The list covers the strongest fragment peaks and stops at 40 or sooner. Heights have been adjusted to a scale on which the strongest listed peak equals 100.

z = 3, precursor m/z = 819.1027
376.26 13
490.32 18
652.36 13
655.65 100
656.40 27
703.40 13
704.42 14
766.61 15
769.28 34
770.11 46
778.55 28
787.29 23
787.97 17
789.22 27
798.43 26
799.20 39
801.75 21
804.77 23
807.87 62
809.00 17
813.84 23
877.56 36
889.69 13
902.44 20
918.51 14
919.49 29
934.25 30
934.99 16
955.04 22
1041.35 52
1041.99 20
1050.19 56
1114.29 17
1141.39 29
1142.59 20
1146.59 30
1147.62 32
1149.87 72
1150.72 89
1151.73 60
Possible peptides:
#1 [TMT6plex]-QW[Trp->Kynurenin]LQEIDRYASENVNK[TMT6plex] - highly likely, 85%
PTMs: a TMT 6/10/11-plex tag on the N-terminus, oxidation to kynurenine on W2 and a TMT 6/10/11-plex tag on K16 | Molecular formula: C102[13C]8H173N27[15N]2O34 | Calculated mass: 2454.2909 Da | Error: -1.9 ppm | Cleavages seen: 7 of 15 | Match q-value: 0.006 | Measured neutral mass: 2454.286 Da
Matched peaks: 376.26: y1, 490.32: y2, 655.65: y9++, 703.40: y4, 769.28: y11++ or b10++, 902.44: y6-NH3, 918.51: b5, 919.49: y6, 934.25: b13++, 1146.59: b7

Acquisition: Sample species: Homo sapiens. The sample: fraction: 18. The proteins had been digested by trypsin. MS2 spectra: CID, acquired on Orbitrap Fusion Lumos. Fragment m/z values are accurate only to about 0.5.